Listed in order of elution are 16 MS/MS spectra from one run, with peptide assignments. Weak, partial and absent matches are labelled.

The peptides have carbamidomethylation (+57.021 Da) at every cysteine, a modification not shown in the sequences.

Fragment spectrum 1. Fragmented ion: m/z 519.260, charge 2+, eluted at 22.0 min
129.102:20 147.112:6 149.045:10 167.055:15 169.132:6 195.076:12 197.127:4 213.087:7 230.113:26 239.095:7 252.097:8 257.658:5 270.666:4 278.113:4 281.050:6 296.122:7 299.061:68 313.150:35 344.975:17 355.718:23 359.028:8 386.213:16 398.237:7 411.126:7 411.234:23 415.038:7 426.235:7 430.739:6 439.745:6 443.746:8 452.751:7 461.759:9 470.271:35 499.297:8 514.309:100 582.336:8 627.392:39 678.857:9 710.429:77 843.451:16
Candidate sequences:
1. TQT(+79.97)LPNRK	0.99
Modifications: phosphorylation on T3 | Neutral mass: 1036.505 Da
Explained peaks:
129.102 20 y1-H2O
147.112 6 y1
149.045 10 none
167.055 15 none
169.132 6 none
195.076 12 none
197.127 4 none
213.087 7 b2-NH3
230.113 26 b2
239.095 7 none
252.097 8 none
257.658 5 y4++
270.666 4 none
278.113 4 none
281.050 6 none
296.122 7 none
299.061 68 none
313.150 35 b3-H3PO4
344.975 17 none
355.718 23 y6-H3PO4++
359.028 8 none
386.213 16 none
398.237 7 none
411.126 7 b3
411.234 23 none
415.038 7 none
426.235 7 b4-H3PO4
430.739 6 none
439.745 6 none
443.746 8 none
452.751 7 none
461.759 9 none
470.271 35 prec-H3PO4++
499.297 8 none
514.309 100 y4
582.336 8 none
627.392 39 y5
678.857 9 none
710.429 77 y6-H3PO4
843.451 16 none

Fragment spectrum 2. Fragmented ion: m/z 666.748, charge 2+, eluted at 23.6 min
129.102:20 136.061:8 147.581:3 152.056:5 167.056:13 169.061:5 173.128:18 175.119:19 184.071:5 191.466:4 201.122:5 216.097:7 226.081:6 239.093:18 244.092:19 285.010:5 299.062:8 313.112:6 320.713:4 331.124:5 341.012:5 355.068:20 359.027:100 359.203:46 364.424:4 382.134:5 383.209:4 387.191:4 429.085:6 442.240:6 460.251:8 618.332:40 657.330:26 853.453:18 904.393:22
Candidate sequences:
1. (+42.01)-SGGSSCS(+79.97)QTPSR	0.75
2. (+42.01)-SGGSSCSQT(+79.97)PSR	0.20
Same sequence; the site is what is uncertain.
Neutral mass: 1331.481 Da
Explained peaks for the leading candidate:
129.102 20 none
136.061 8 none
147.581 3 none
152.056 5 none
167.056 13 none
169.061 5 b2-H2O
173.128 18 none
175.119 19 y1
184.071 5 none
191.466 4 none
201.122 5 none
216.097 7 a3
226.081 6 b3-H2O
239.093 18 none
244.092 19 b3
285.010 5 none
299.062 8 none
313.112 6 b4-H2O
320.713 4 none
331.124 5 b4
341.012 5 none
355.068 20 none
359.027 100 none
359.203 46 y3
364.424 4 none
382.134 5 none
383.209 4 none
387.191 4 none
429.085 6 none
442.240 6 y4-H2O
460.251 8 y4
618.332 40 none
657.330 26 y6-H3PO4
853.453 18 none
904.393 22 y8-H3PO4

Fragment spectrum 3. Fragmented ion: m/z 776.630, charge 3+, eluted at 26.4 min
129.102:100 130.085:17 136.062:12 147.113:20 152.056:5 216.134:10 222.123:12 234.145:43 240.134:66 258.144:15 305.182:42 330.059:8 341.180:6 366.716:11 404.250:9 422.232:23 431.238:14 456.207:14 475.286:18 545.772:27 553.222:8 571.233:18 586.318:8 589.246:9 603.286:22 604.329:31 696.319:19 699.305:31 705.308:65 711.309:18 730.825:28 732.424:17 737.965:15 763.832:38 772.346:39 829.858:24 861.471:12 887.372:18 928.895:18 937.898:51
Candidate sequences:
1. EKTDDT(+79.97)S(+79.97)GEDNDEKEAVASK	0.85
2. EKT(+79.97)DDTS(+79.97)GEDNDEKEAVASK	0.15
Same sequence; the site is what is uncertain.
Modifications: phosphorylation on T6 and phosphorylation on S7 | Neutral mass: 2326.868 Da
Explained peaks for the leading candidate:
129.102 100 y1-H2O
130.085 17 y1-NH3
136.062 12 none
147.113 20 y1
152.056 5 none
216.134 10 y2-H2O
222.123 12 none
234.145 43 y2
240.134 66 b2-H2O
258.144 15 b2
305.182 42 y3
330.059 8 none
341.180 6 b3-H2O
366.716 11 y7++
404.250 9 y4
422.232 23 y8-H2O++
431.238 14 y8++
456.207 14 b4-H2O
475.286 18 y5
545.772 27 y10++
553.222 8 none
571.233 18 b5-H2O
586.318 8 y6-H2O
589.246 9 b5
603.286 22 y11++
604.329 31 y6
696.319 19 y13++
699.305 31 none
705.308 65 none
711.309 18 none
730.825 28 y14-H3PO4++
732.424 17 y7
737.965 15 none
763.832 38 none
772.346 39 none
829.858 24 none
861.471 12 y8
887.372 18 none
928.895 18 none
937.898 51 none

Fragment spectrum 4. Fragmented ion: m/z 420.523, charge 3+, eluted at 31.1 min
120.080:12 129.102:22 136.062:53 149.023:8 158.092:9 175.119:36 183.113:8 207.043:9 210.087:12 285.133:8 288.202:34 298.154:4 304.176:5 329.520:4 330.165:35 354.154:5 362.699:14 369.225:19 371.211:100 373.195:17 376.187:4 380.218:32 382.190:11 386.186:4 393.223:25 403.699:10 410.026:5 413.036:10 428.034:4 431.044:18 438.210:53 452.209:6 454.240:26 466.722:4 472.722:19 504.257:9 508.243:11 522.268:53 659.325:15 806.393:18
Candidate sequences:
1. KASS(+79.97)FHEFAR	0.85
2. KAS(+79.97)SFHEFAR	0.15
Same sequence; the site is what is uncertain.
Modifications: phosphorylation on S4 | Neutral mass: 1258.547 Da
Explained peaks for the leading candidate:
120.080 12 imm F
129.102 22 none
136.062 53 none
149.023 8 none
158.092 9 y1-NH3
175.119 36 y1
183.113 8 b2-NH3
207.043 9 none
210.087 12 none
285.133 8 none
288.202 34 none
298.154 4 none
304.176 5 none
329.520 4 none
330.165 35 y5++
354.154 5 none
362.699 14 none
369.225 19 none
371.211 100 none
373.195 17 none
376.187 4 none
380.218 32 none
382.190 11 none
386.186 4 none
393.223 25 y3
403.699 10 y6++
410.026 5 none
413.036 10 none
428.034 4 none
431.044 18 none
438.210 53 y7-H3PO4++
452.209 6 none
454.240 26 none
466.722 4 none
472.722 19 none
504.257 9 y4-H2O
508.243 11 none
522.268 53 y4
659.325 15 y5
806.393 18 y6

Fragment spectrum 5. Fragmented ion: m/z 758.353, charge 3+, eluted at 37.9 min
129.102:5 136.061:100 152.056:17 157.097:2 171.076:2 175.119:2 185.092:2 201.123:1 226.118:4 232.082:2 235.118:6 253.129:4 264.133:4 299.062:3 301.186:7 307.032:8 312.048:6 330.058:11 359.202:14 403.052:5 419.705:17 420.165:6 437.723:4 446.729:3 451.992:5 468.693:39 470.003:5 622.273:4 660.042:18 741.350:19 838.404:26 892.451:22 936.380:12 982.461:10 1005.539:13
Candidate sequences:
1. TPSHPTATVLSTGSPPSES(+79.97)PSR	0.70
2. TPSHPTATVLSTGSPPS(+79.97)ESPSR	0.15
Same sequence; the site is what is uncertain.
Neutral mass: 2272.037 Da
Explained peaks for the leading candidate:
129.102 5 none
136.061 100 none
152.056 17 none
157.097 2 internal-PS-CO
171.076 2 none
175.119 2 y1
185.092 2 internal-PS
201.123 1 internal-TV
226.118 4 none
232.082 2 none
235.118 6 internal-HP
253.129 4 none
264.133 4 none
299.062 3 none
301.186 7 none
307.032 8 none
312.048 6 none
330.058 11 none
359.202 14 y3
403.052 5 none
419.705 17 y8-H3PO4++
420.165 6 y7++
437.723 4 b9-H2O++
446.729 3 b9++
451.992 5 none
468.693 39 y8++
470.003 5 none
622.273 4 none
660.042 18 none
741.350 19 y7-H3PO4
838.404 26 y8-H3PO4
892.451 22 b9
936.380 12 y8
982.461 10 y10-H3PO4
1005.539 13 b10

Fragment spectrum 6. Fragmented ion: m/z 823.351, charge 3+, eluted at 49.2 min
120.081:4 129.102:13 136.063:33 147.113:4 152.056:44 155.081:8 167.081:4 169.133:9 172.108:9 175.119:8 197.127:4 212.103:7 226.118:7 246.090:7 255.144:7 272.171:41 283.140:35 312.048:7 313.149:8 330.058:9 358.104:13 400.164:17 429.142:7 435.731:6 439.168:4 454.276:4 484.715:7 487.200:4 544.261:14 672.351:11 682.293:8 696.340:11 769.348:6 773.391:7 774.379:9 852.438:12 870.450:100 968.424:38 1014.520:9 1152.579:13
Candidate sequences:
1. MNSPSQSSPGMNPGQPTSMLS(+79.97)PR	0.90
Modifications: phosphorylation on S21 | Neutral mass: 2467.031 Da
Explained peaks:
120.081 4 none
129.102 13 none
136.063 33 none
147.113 4 none
152.056 44 none
155.081 8 internal-PG
167.081 4 none
169.133 9 none
172.108 9 none
175.119 8 y1
197.127 4 none
212.103 7 internal-NP
226.118 7 internal-QP
246.090 7 b2
255.144 7 y2-NH3
272.171 41 y2
283.140 35 internal-PGQ
312.048 7 none
313.149 8 internal-PSQ
330.058 9 none
358.104 13 none
400.164 17 internal-PGMN
429.142 7 none
435.731 6 y8-H3PO4++
439.168 4 y3
454.276 4 y4-H3PO4
484.715 7 y8++
487.200 4 none
544.261 14 none
672.351 11 y6-H3PO4
682.293 8 none
696.340 11 none
769.348 6 none
773.391 7 y7-H3PO4
774.379 9 none
852.438 12 none
870.450 100 y8-H3PO4
968.424 38 y8
1014.520 9 none
1152.579 13 y11-H3PO4

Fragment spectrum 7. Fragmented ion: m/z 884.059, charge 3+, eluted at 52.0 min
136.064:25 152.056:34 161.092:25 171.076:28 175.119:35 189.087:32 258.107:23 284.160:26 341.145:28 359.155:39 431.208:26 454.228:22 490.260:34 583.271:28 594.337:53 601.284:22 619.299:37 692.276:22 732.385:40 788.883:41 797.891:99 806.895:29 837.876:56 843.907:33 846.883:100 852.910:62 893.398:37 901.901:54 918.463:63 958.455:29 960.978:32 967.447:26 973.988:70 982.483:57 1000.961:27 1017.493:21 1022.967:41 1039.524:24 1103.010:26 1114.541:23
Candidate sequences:
1. STSTLEIQPSRAS(+79.97)PTS(+79.97)DIESVER	0.40
2. STSTLEIQPSRAS(+79.97)PT(+79.97)SDIESVER	0.25
3. STSTLEIQPS(+79.97)RASPTS(+79.97)DIESVER	0.05
4. anything else	0.30
Same sequence; the site is what is uncertain.
Neutral mass: 2649.155 Da
Explained peaks for the leading candidate:
136.064 25 none
152.056 34 none
161.092 25 a2
171.076 28 b2-H2O
175.119 35 y1
189.087 32 b2
258.107 23 b3-H2O
284.160 26 none
341.145 28 none
359.155 39 b4-H2O
431.208 26 none
454.228 22 none
490.260 34 b5
583.271 28 none
594.337 53 none
601.284 22 b6-H2O
619.299 37 b6
692.276 22 none
732.385 40 b7
788.883 41 none
797.891 99 none
806.895 29 none
837.876 56 none
843.907 33 none
846.883 100 y15-H3PO4++
852.910 62 none
893.398 37 b16-H2O++
901.901 54 none
918.463 63 none
958.455 29 none
960.978 32 none
967.447 26 b18-H3PO4++
973.988 70 none
982.483 57 none
1000.961 27 none
1017.493 21 y9-H3PO4
1022.967 41 none
1039.524 24 none
1103.010 26 none
1114.541 23 y10-H3PO4

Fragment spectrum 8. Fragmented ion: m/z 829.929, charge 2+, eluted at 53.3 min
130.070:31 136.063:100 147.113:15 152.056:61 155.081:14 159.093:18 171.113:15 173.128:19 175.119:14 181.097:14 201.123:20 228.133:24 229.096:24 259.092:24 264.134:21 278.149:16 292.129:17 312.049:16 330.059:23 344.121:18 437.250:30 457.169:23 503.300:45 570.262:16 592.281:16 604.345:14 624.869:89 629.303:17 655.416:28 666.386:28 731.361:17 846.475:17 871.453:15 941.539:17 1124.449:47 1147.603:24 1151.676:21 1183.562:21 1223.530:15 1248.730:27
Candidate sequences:
1. TQT(+79.97)PPLGQTPQLGLK	0.70
2. T(+79.97)QTPPLGQTPQLGLK	0.20
Same sequence; the site is what is uncertain.
Neutral mass: 1657.843 Da
Explained peaks for the leading candidate:
130.070 31 none
136.063 100 none
147.113 15 y1
152.056 61 none
155.081 14 none
159.093 18 none
171.113 15 none
173.128 19 none
175.119 14 none
181.097 14 none
201.123 20 none
228.133 24 none
229.096 24 none
259.092 24 none
264.134 21 none
278.149 16 none
292.129 17 none
312.049 16 none
330.059 23 none
344.121 18 none
437.250 30 none
457.169 23 none
503.300 45 none
570.262 16 none
592.281 16 none
604.345 14 none
624.869 89 y12++
629.303 17 none
655.416 28 y6
666.386 28 y13-H3PO4++
731.361 17 none
846.475 17 none
871.453 15 none
941.539 17 y9
1124.449 47 none
1147.603 24 none
1151.676 21 y11
1183.562 21 none
1223.530 15 none
1248.730 27 y12

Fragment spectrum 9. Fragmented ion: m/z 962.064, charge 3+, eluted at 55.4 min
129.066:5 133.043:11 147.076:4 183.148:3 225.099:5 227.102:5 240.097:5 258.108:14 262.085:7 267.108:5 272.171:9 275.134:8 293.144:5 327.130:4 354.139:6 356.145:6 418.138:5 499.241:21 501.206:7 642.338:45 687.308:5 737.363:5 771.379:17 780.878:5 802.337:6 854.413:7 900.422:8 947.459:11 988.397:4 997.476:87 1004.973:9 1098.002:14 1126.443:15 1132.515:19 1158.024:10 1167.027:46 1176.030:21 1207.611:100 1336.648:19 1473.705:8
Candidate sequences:
1. SSTCSS(+79.97)GEDSVFSHEPLPEEPCLPR	0.95
Modifications: phosphorylation on S6 | Neutral mass: 2883.170 Da
Explained peaks:
129.066 5 none
133.043 11 imm C(cam)
147.076 4 a2
183.148 3 none
225.099 5 internal-SH
227.102 5 internal-EP
240.097 5 none
258.108 14 b3-H2O
262.085 7 internal-TC
267.108 5 internal-HE
272.171 9 y2
275.134 8 none
293.144 5 none
327.130 4 none
354.139 6 internal-SHE
356.145 6 internal-PEE
418.138 5 b4-H2O
499.241 21 y8++
501.206 7 internal-FSHE
642.338 45 y5
687.308 5 none
737.363 5 y12++
771.379 17 y6
780.878 5 y13++
802.337 6 none
854.413 7 y14++
900.422 8 y7
947.459 11 y16++
988.397 4 none
997.476 87 y8
1004.973 9 y17++
1098.002 14 y19++
1126.443 15 none
1132.515 19 y20-H3PO4++
1158.024 10 none
1167.027 46 none
1176.030 21 y21-H3PO4++
1207.611 100 y10
1336.648 19 y11
1473.705 8 y12

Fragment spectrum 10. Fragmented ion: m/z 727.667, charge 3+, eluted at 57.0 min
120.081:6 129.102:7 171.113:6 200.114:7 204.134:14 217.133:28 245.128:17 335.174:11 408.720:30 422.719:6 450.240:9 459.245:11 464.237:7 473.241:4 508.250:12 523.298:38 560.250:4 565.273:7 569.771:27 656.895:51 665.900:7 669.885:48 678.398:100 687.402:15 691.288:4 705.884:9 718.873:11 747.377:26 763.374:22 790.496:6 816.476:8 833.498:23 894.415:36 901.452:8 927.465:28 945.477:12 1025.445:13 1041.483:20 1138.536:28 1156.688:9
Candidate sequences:
1. LGAHEGLS(+79.97)PTPFMNSNLMGK	0.99
Modifications: phosphorylation on S8 | Neutral mass: 2179.979 Da
Explained peaks:
120.081 6 imm F
129.102 7 y1-H2O
171.113 6 b2
200.114 7 none
204.134 14 y2
217.133 28 none
245.128 17 none
335.174 11 y3
408.720 30 none
422.719 6 b9-H3PO4++
450.240 9 none
459.245 11 none
464.237 7 none
473.241 4 b10-H3PO4++
508.250 12 b5
523.298 38 none
560.250 4 none
565.273 7 b6
569.771 27 y10++
656.895 51 none
665.900 7 none
669.885 48 none
678.398 100 none
687.402 15 none
691.288 4 internal-PFMNSN
705.884 9 none
718.873 11 none
747.377 26 b8-H3PO4
763.374 22 y7
790.496 6 none
816.476 8 none
833.498 23 none
894.415 36 y8
901.452 8 none
927.465 28 none
945.477 12 b10-H3PO4
1025.445 13 b10-H2O
1041.483 20 y9
1138.536 28 y10
1156.688 9 none

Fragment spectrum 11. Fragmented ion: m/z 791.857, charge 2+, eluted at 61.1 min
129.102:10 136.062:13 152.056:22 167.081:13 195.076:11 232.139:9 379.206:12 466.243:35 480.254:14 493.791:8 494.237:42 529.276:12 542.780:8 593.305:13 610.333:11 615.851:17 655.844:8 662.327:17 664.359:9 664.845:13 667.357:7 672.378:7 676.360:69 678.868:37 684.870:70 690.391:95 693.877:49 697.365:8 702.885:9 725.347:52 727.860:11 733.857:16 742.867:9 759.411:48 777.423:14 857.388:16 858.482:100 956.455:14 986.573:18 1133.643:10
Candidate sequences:
1. SS(+79.97)PFKVS(+79.97)PLTFGR	0.85
2. S(+79.97)SPFKVS(+79.97)PLTFGR	0.10
Same sequence; the site is what is uncertain.
Modifications: phosphorylation on S2 and phosphorylation on S7 | Neutral mass: 1581.699 Da
Explained peaks for the leading candidate:
129.102 10 none
136.062 13 none
152.056 22 none
167.081 13 none
195.076 11 none
232.139 9 y2
379.206 12 y3
466.243 35 none
480.254 14 y4
493.791 8 y9-H3PO4++
494.237 42 none
529.276 12 b5-H3PO4
542.780 8 y9++
593.305 13 none
610.333 11 none
615.851 17 y11-H3PO4++
655.844 8 none
662.327 17 none
664.359 9 none
664.845 13 y11++
667.357 7 none
672.378 7 y6-H2O
676.360 69 none
678.868 37 none
684.870 70 none
690.391 95 y6
693.877 49 none
697.365 8 none
702.885 9 none
725.347 52 none
727.860 11 none
733.857 16 none
742.867 9 prec-H3PO4++
759.411 48 y7-H3PO4
777.423 14 none
857.388 16 y7
858.482 100 y8-H3PO4
956.455 14 y8
986.573 18 y9-H3PO4
1133.643 10 y10-H3PO4

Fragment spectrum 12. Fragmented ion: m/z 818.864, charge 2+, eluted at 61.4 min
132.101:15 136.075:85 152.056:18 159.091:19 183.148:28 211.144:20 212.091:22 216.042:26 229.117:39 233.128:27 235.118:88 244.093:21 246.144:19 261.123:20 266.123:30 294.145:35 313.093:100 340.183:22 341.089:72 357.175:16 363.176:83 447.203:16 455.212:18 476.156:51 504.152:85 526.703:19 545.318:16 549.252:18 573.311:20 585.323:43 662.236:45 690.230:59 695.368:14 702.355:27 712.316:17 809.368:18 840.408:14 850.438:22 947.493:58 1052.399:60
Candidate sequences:
1. YPY(+79.97)WPHQPIENL	0.95
Modifications: phosphorylation on Y3 | Neutral mass: 1635.713 Da
Explained peaks:
132.101 15 y1
136.075 85 imm Y
152.056 18 none
159.091 19 imm W
183.148 28 internal-PI-CO
211.144 20 internal-PI
212.091 22 none
216.042 26 imm Y(ph)
229.117 39 y2-NH3
233.128 27 a2
235.118 88 internal-PH
244.093 21 internal-EN
246.144 19 y2
261.123 20 b2
266.123 30 internal-HQ
294.145 35 none
313.093 100 internal-PY(+79.97)-CO
340.183 22 internal-PIE
341.089 72 internal-PY(+79.97)
357.175 16 y3-H2O
363.176 83 internal-PHQ
447.203 16 none
455.212 18 none
476.156 51 a3
504.152 85 b3
526.703 19 b7++
545.318 16 none
549.252 18 internal-WPHQ
573.311 20 internal-PHQPI
585.323 43 y5
662.236 45 a4
690.230 59 b4
695.368 14 y6-H2O
702.355 27 internal-PHQPIE
712.316 17 none
809.368 18 none
840.408 14 none
850.438 22 y7
947.493 58 y8
1052.399 60 b7

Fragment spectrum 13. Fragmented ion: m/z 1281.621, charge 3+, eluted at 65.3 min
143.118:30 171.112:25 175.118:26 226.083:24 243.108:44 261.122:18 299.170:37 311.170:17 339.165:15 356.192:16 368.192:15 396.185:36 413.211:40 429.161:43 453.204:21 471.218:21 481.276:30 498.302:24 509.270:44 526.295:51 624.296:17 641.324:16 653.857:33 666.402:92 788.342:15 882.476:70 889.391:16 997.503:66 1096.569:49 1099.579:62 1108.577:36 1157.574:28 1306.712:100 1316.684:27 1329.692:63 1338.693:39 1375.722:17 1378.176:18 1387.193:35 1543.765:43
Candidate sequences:
1. GIQNIDPESDPYVTPGSVLGGTATS(+79.97)PIVDTDHQLLR	0.80
2. anything else	0.20
Neutral mass: 3841.841 Da
Explained peaks:
143.118 30 a2
171.112 25 b2
175.118 26 y1
226.083 24 none
243.108 44 internal-QN
261.122 18 internal-PY
299.170 37 b3
311.170 17 none
339.165 15 none
356.192 16 internal-IQN
368.192 15 none
396.185 36 b4-NH3
413.211 40 b4
429.161 43 internal-DPES
453.204 21 none
471.218 21 internal-QNID
481.276 30 none
498.302 24 a5
509.270 44 b5-NH3
526.295 51 b5
624.296 17 b6-NH3
641.324 16 b6
653.857 33 y11++
666.402 92 y5
788.342 15 none
882.476 70 y7
889.391 16 none
997.503 66 y8
1096.569 49 y9
1099.579 62 none
1108.577 36 y22-H3PO4++
1157.574 28 y22++
1306.712 100 y11
1316.684 27 none
1329.692 63 none
1338.693 39 y26-H3PO4++
1375.722 17 y12-H3PO4
1378.176 18 none
1387.193 35 none
1543.765 43 none

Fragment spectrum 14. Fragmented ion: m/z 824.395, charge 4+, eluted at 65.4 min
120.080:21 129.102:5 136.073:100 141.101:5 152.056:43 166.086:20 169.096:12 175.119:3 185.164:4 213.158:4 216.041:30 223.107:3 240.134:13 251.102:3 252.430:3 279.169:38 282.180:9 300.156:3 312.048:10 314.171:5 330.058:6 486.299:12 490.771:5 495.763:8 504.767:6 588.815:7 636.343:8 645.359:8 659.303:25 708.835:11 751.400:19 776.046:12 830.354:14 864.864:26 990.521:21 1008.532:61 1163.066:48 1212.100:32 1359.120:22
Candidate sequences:
1. EKPKEEPGIPAILNESHPENDVYS(+79.97)YVLF	0.25
2. EKPKEEPGIPAILNESHPENDVYSY(+79.97)VLF	0.15
3. EKPKEEPGIPAILNESHPENDVY(+79.97)SYVLF	0.15
4. anything else	0.45
Same sequence; the site is what is uncertain.
Neutral mass: 3293.551 Da
Explained peaks for the leading candidate:
120.080 21 imm F
129.102 5 none
136.073 100 imm Y
141.101 5 none
152.056 43 none
166.086 20 y1
169.096 12 b3-H2O++
175.119 3 none
185.164 4 internal-VL-CO
213.158 4 internal-VL
216.041 30 none
223.107 3 none
240.134 13 b2-H2O
251.102 3 none
252.430 3 none
279.169 38 y2
282.180 9 internal-IPA
300.156 3 none
312.048 10 none
314.171 5 none
330.058 6 none
486.299 12 none
490.771 5 none
495.763 8 b9-H2O++
504.767 6 b9++
588.815 7 b11++
636.343 8 none
645.359 8 b12++
659.303 25 none
708.835 11 none
751.400 19 none
776.046 12 none
830.354 14 none
864.864 26 none
990.521 21 b9-H2O
1008.532 61 b9
1163.066 48 b21++
1212.100 32 none
1359.120 22 none

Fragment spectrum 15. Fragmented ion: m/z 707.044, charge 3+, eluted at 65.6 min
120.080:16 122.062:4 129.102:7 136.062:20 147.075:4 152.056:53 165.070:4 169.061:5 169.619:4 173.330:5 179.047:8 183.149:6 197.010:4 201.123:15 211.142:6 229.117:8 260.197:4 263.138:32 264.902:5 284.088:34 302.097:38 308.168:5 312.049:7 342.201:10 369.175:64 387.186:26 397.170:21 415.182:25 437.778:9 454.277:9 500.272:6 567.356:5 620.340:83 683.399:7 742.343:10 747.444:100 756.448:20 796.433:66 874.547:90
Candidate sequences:
1. EGDIIPPLTGAT(+79.97)PPLIGHLK	0.65
2. EGDIIPPLT(+79.97)GATPPLIGHLK	0.25
Same sequence; the site is what is uncertain.
Neutral mass: 2118.110 Da
Explained peaks for the leading candidate:
120.080 16 none
122.062 4 none
129.102 7 y1-H2O
136.062 20 none
147.075 4 none
152.056 53 none
165.070 4 none
169.061 5 b2-H2O
169.619 4 none
173.330 5 none
179.047 8 none
183.149 6 internal-IP-CO
197.010 4 none
201.123 15 internal-DI-CO
211.142 6 internal-IP
229.117 8 internal-DI
260.197 4 y2
263.138 32 none
264.902 5 none
284.088 34 b3-H2O
302.097 38 b3
308.168 5 internal-IGH
312.049 7 none
342.201 10 internal-DII
369.175 64 none
387.186 26 a4
397.170 21 b4-H2O
415.182 25 b4
437.778 9 y8++
454.277 9 y4
500.272 6 none
567.356 5 y5
620.340 83 none
683.399 7 none
742.343 10 none
747.444 100 y15-H3PO4++
756.448 20 none
796.433 66 y15++
874.547 90 y8

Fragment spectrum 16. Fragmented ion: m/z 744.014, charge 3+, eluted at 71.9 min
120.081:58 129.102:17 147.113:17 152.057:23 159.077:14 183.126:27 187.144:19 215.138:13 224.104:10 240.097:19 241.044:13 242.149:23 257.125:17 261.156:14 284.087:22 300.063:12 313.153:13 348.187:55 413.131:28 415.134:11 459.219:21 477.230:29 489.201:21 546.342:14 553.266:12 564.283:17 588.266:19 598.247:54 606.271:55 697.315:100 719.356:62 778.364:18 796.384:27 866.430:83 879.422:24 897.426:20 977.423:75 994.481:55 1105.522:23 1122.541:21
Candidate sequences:
1. TGS(+79.97)PGSEVVTLQQFLEESNK	0.65
2. TGSPGS(+79.97)EVVTLQQFLEESNK	0.30
Same sequence; the site is what is uncertain.
Neutral mass: 2229.020 Da
Explained peaks for the leading candidate:
120.081 58 imm F
129.102 17 y1-H2O
147.113 17 y1
152.057 23 none
159.077 14 b2
183.126 27 none
187.144 19 internal-TL-CO
215.138 13 internal-TL
224.104 10 none
240.097 19 none
241.044 13 none
242.149 23 internal-LQ
257.125 17 internal-QQ
261.156 14 y2
284.087 22 none
300.063 12 none
313.153 13 none
348.187 55 y3
413.131 28 none
415.134 11 none
459.219 21 y4-H2O
477.230 29 y4
489.201 21 none
546.342 14 none
553.266 12 y9-NH3++
564.283 17 none
588.266 19 y5-H2O
598.247 54 b7-H3PO4
606.271 55 y5
697.315 100 b8-H3PO4
719.356 62 y6
778.364 18 none
796.384 27 b9-H3PO4
866.430 83 y7
879.422 24 none
897.426 20 b10-H3PO4
977.423 75 none
994.481 55 y8
1105.522 23 y9-NH3
1122.541 21 y9

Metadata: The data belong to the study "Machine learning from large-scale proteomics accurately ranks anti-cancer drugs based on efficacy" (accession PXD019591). The specimen is from Homo sapiens. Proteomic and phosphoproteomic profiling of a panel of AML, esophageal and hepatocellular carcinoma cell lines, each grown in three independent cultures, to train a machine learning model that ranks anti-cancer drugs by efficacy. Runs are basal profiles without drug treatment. Urea lysis, trypsin digestion, Oasis HLB desalting, TiO2 phosphopeptide enrichment; LC-MS/MS on Dionex UltiMate 3000 with Q Exactive Plus, 60 min gradient, data-dependent HCD acquisition. Sample conditions: material: cancer cell line. Enzyme: trypsin. Instrument | Q Exactive Plus.